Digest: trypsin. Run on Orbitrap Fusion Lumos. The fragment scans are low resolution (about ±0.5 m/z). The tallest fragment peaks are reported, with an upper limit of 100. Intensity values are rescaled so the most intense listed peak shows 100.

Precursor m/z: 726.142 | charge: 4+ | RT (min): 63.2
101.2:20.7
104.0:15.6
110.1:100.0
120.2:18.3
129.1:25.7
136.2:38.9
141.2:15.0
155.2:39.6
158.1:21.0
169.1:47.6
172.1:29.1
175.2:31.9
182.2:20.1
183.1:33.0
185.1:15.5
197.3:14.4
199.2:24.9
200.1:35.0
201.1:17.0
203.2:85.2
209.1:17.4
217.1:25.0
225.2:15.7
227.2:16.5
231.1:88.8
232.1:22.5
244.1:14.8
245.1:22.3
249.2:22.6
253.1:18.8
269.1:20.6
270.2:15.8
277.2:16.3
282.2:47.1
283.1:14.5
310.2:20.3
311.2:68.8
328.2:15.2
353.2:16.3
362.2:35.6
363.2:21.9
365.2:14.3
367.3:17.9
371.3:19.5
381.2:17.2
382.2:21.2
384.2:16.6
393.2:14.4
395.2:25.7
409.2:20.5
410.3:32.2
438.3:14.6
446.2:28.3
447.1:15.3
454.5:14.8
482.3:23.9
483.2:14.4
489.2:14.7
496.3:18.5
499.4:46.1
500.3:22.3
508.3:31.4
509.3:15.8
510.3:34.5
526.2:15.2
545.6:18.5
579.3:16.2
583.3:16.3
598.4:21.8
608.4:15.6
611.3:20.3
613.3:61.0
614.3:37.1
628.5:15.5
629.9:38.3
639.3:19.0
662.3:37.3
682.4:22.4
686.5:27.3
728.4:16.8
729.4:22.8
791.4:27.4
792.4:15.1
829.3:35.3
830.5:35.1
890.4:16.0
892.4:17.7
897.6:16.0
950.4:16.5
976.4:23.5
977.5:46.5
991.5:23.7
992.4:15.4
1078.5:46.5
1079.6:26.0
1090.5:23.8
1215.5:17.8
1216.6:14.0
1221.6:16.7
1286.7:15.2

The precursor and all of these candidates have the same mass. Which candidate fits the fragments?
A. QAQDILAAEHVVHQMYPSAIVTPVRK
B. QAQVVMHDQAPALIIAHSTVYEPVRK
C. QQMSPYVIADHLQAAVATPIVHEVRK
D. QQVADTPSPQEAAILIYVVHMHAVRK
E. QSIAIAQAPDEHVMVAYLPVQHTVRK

Candidate B. b and y ions matched in the spectrum: 5 for A, 17 for B, 7 for C, 5 for D and 2 for E.

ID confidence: 0.99
Fragment matches: 101.2 a1; 104.0 M immonium; 110.1 H immonium; 129.1 y1-H2O; 136.2 Y immonium; 172.1 a2; 182.2 b2-H2O; 183.1 b2-NH3; 200.1 b2; 310.2 b3-H2O; 311.2 b3-NH3; 328.2 b3; 409.2 b4-H2O; 482.3 y4-NH3; 499.4 y4; 508.3 b5-H2O; 526.2 b5; 628.5 y5; 639.3 b6-H2O or b12^2; 791.4 y6; 792.4 y6+i; 890.4 y7; 892.4 b8-NH3; 897.6 y16^2; 991.5 y8; 992.4 y8+i; 1078.5 y9; 1079.6 y9+i; 1090.5 b10-H2O; 1215.5 y10; 1216.6 y10+i; 1286.7 y11